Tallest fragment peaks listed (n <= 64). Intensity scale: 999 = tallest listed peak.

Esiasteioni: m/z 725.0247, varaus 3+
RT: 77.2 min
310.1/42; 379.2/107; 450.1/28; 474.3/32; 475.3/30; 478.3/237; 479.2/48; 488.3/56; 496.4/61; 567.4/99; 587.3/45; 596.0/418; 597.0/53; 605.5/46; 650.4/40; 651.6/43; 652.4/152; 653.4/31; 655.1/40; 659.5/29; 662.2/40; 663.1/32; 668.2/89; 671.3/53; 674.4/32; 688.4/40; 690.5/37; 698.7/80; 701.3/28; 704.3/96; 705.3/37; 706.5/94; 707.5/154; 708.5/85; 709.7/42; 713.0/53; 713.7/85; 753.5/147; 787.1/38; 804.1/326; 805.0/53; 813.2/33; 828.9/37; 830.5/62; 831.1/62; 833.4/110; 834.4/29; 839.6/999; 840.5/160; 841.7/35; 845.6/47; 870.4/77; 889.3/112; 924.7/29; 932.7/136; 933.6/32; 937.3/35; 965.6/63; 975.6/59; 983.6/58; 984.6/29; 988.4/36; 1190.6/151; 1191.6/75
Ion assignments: 379.2 is b4-H2O, 478.3 is b5-H2O, 479.2 is b5-H2O iso1, 496.4 is b5, 567.4 is b6, 596.0 is y10(2+), 650.4 is b7-H2O, 652.4 is y11(2+), 704.3 is y6, 705.3 is y6 iso1, 753.5 is y13(2+), 804.1 is y14(2+), 833.4 is y7, 834.4 is y7 iso1, 839.6 is y15(2+), 870.4 is b9, 889.3 is y16(2+), 932.7 is y17(2+), 983.6 is b10, 984.6 is b10 iso1, 1190.6 is y10, 1191.6 is y10 iso1
Candidate: (pyro)-QVVSVATAMIPFLENDDANR (confidence 0.99)
Chemical formula: C94H149N25O32S
Error: +0.1 ppm
Intensity explained: 62%
Species: Clostridioides difficile
Order not shown by the fragments: Q1-V3, A8-M9, P11-L13, N15-R20

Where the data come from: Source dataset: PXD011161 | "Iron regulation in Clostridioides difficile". The sample comes from Clostridioides difficile 050-P50-2011. Experimental condition: material: cells (cytoplasmic proteome); genotype: wild type; treatment: low iron; dose: 0.2 µM iron; time: exponential growth phase; medium: Clostridium difficile minimal medium (CDMM). Enzyme used for proteolysis: trypsin. Data were collected with CID fragmentation on LTQ Orbitrap Elite. The fragment scans are low resolution (about ±0.5 m/z).